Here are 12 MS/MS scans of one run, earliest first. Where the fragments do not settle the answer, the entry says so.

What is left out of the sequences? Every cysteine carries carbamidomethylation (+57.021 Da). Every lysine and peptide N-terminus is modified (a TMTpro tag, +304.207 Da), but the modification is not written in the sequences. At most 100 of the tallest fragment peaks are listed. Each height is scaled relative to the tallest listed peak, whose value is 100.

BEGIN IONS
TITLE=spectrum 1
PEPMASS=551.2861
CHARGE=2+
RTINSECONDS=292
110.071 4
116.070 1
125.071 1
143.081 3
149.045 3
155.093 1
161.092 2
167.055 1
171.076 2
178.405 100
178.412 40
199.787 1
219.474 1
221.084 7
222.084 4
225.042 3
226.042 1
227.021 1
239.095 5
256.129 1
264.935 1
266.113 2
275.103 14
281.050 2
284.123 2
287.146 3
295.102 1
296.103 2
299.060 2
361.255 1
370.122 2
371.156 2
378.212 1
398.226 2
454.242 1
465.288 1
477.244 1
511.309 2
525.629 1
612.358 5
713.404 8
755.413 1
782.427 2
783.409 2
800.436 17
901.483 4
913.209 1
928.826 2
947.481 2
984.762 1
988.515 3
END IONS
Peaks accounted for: nothing assigned
Sequence: unidentified
Measured neutral mass: 1100.558 Da

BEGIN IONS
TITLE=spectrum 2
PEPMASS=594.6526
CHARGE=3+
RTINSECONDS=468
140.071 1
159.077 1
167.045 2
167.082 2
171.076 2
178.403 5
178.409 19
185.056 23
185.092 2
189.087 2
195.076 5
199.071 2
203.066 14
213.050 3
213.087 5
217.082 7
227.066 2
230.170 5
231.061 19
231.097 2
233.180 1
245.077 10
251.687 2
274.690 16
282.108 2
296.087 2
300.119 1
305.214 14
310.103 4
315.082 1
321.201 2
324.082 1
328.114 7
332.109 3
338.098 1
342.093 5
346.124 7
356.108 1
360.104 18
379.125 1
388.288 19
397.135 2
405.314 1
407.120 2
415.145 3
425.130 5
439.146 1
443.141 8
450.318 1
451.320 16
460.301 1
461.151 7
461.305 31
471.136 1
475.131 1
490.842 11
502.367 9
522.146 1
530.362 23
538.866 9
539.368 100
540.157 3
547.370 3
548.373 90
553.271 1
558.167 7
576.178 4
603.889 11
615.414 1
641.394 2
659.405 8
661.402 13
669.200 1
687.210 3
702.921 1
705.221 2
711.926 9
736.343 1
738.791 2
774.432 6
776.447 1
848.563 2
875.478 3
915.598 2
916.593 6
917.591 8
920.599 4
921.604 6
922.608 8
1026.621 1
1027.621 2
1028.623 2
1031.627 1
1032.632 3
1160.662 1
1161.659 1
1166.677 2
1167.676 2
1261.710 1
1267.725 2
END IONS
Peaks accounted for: nothing assigned
Sequence: unassigned
Measured neutral mass: 1780.936 Da

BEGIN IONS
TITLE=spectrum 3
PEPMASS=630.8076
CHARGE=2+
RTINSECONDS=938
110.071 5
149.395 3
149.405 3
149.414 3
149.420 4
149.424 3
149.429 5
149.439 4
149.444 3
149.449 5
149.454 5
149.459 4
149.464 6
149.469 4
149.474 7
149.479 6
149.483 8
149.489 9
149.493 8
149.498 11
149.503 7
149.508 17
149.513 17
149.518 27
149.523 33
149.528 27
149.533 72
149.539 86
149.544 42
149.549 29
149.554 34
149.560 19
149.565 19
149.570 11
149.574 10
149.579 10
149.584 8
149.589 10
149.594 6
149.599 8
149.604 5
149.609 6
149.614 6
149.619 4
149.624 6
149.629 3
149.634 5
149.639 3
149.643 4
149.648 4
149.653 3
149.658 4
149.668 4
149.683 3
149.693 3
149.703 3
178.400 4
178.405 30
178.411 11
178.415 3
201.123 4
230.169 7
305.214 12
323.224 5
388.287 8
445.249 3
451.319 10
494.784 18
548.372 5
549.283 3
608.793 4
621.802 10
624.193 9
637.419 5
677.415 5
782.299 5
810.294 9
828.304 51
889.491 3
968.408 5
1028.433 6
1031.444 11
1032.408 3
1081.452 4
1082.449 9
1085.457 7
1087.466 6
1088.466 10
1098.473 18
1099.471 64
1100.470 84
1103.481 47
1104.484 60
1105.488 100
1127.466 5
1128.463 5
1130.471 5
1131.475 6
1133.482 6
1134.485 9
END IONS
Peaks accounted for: nothing assigned
Sequence: unassigned
Measured neutral mass: 1259.601 Da

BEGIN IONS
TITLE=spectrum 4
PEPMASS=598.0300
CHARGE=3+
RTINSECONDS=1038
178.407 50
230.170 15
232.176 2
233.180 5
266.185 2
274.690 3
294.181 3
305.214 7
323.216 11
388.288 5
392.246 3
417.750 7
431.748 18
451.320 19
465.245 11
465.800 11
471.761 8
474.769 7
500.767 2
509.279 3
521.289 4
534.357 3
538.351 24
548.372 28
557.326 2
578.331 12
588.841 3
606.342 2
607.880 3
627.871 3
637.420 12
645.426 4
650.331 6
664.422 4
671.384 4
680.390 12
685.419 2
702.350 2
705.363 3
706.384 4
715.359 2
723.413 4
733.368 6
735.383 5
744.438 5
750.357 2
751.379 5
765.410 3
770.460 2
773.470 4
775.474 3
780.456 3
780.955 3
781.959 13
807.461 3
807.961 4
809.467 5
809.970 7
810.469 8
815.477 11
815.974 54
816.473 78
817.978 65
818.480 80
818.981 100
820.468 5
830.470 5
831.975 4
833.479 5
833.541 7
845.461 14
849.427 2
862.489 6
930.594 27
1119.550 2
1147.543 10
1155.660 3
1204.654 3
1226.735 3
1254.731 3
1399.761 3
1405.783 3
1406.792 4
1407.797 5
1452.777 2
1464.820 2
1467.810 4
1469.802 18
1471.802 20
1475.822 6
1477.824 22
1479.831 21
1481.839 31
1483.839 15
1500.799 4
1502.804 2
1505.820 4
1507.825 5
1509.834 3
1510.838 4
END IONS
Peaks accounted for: nothing assigned
Sequence: none found
Measured neutral mass: 1791.068 Da

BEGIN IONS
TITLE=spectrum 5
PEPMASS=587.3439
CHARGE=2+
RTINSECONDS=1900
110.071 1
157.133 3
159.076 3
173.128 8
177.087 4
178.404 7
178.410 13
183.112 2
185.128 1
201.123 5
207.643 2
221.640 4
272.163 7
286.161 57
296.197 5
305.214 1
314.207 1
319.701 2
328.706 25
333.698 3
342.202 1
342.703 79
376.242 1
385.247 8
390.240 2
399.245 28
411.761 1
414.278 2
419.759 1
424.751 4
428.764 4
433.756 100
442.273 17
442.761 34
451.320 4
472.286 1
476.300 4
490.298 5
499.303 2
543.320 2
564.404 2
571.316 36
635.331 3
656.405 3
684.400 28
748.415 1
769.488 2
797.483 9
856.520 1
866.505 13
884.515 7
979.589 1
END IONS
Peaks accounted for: nothing assigned
Sequence: unassigned
Measured neutral mass: 1172.673 Da

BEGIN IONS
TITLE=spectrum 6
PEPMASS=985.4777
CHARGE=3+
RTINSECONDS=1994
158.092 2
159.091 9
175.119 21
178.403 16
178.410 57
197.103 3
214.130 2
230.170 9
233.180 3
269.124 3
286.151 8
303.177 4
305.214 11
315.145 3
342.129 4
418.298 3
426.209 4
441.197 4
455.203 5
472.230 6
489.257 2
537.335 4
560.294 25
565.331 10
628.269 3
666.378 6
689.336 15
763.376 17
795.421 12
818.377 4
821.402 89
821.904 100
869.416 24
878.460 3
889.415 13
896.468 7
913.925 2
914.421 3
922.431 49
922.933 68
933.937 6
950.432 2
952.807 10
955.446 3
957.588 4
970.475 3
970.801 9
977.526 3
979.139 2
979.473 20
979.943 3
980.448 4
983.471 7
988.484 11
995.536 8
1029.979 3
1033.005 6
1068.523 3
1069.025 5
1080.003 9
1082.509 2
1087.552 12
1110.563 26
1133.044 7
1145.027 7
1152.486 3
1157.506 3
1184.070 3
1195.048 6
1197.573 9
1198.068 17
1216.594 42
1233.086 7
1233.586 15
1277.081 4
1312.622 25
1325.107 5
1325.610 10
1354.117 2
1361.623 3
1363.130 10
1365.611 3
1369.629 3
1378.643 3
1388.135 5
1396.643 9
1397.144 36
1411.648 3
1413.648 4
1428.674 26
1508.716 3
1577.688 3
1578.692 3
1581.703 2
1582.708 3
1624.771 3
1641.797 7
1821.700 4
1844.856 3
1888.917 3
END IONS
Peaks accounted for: nothing assigned
Sequence: unidentified
Measured neutral mass: 2953.411 Da

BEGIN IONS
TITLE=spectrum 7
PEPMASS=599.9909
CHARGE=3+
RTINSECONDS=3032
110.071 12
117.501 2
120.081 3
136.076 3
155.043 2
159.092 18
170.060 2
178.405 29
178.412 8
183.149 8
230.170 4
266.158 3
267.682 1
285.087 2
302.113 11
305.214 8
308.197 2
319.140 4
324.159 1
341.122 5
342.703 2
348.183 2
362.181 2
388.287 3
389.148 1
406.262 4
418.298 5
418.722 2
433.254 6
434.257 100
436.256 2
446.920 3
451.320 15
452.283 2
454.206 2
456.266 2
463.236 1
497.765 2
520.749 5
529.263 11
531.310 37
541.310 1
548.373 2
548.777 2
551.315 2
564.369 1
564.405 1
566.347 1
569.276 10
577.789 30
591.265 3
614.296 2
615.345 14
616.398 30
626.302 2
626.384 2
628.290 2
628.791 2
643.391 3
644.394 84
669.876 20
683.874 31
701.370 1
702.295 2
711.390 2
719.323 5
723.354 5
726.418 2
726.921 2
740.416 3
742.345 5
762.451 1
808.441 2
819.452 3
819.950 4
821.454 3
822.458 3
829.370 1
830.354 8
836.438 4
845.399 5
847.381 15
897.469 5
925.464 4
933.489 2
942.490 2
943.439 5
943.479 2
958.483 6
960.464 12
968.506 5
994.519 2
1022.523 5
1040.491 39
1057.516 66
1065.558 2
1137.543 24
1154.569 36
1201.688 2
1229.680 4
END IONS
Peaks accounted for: nothing assigned
Sequence: not identified
Measured neutral mass: 1796.951 Da

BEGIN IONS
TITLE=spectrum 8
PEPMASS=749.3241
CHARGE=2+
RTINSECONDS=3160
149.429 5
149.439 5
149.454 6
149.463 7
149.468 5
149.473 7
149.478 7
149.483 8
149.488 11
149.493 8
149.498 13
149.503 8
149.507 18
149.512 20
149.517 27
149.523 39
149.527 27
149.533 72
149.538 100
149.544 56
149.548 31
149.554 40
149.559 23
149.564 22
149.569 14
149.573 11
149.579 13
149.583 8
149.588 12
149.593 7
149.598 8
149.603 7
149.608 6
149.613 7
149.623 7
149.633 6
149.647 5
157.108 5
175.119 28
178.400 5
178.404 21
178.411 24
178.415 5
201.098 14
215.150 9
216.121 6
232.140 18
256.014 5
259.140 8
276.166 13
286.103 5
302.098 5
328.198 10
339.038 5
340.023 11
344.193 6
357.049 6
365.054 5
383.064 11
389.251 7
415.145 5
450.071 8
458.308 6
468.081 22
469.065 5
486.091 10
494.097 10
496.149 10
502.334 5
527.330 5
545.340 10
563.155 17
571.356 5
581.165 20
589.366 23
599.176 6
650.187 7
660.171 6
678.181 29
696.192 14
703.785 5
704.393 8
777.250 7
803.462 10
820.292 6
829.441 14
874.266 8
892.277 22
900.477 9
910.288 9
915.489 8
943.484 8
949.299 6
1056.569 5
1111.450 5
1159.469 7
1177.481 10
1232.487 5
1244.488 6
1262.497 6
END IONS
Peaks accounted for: nothing assigned
Sequence: unassigned
Measured neutral mass: 1496.634 Da

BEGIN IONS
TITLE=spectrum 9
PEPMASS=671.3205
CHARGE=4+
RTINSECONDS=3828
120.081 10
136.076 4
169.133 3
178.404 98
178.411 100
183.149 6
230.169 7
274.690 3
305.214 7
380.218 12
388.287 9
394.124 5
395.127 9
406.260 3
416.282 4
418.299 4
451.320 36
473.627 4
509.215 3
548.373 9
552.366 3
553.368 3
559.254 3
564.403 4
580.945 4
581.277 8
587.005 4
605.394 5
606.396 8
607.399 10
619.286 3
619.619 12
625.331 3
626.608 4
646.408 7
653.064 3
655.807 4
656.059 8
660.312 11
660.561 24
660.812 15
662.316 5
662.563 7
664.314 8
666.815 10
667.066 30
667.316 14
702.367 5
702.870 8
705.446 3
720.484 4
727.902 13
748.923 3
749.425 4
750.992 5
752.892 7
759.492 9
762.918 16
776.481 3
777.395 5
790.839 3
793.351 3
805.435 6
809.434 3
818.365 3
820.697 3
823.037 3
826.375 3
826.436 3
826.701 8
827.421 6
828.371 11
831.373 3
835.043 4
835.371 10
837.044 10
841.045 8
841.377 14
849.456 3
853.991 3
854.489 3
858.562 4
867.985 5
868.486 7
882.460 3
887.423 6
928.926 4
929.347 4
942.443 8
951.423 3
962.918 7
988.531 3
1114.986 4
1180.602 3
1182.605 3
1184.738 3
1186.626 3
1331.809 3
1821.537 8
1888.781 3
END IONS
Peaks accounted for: nothing assigned
Sequence: no confident match
Measured neutral mass: 2681.253 Da

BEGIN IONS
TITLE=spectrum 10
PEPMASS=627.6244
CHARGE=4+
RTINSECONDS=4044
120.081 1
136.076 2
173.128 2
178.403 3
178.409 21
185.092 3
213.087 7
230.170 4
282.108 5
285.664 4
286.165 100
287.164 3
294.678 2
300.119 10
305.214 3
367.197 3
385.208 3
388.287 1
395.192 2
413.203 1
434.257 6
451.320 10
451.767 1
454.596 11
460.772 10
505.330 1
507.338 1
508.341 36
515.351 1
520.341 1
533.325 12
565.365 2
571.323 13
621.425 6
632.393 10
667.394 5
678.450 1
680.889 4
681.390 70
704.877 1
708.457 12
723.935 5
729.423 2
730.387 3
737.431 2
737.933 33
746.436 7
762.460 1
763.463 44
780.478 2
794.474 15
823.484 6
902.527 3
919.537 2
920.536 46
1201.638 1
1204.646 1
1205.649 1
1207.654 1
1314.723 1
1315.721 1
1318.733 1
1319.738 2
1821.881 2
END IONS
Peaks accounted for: nothing assigned
Sequence: not identified
Measured neutral mass: 2506.468 Da

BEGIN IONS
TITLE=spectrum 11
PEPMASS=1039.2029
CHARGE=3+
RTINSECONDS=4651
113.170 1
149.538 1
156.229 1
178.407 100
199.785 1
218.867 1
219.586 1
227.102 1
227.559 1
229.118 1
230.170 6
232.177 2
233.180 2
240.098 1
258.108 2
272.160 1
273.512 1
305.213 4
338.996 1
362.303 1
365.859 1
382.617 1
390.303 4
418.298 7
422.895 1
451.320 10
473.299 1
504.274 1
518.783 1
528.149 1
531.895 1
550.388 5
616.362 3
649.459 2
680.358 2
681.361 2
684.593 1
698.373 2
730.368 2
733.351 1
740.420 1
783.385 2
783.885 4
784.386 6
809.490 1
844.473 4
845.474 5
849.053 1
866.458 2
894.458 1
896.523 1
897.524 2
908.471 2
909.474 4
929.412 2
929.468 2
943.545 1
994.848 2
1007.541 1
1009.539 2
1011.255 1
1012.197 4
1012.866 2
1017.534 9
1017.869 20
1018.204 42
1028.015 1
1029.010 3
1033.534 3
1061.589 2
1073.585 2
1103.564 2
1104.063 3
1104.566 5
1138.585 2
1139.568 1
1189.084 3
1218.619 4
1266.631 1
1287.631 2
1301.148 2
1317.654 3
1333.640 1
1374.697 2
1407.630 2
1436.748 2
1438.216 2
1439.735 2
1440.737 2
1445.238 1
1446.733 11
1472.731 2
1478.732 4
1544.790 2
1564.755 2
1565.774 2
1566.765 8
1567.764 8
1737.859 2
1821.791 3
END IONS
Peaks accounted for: nothing assigned
Sequence: no peptide assigned
Measured neutral mass: 3114.587 Da

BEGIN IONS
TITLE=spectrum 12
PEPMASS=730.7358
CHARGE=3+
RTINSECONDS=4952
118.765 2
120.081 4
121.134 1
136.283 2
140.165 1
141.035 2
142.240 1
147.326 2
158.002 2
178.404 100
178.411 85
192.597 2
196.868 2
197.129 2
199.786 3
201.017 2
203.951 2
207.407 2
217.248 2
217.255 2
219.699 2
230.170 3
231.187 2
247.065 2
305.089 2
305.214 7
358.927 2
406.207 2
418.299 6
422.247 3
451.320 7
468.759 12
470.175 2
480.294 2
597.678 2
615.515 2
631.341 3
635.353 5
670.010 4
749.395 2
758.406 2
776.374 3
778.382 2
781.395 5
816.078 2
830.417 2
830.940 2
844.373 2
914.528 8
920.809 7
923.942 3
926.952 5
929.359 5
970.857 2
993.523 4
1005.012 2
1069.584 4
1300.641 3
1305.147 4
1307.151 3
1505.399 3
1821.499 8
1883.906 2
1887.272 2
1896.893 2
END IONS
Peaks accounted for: nothing assigned
Sequence: unidentified
Measured neutral mass: 2189.186 Da

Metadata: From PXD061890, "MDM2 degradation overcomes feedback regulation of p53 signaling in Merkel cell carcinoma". The sample is from Homo sapiens. The proteins were cleaved with trypsin. Setup: Orbitrap Fusion Lumos, HCD.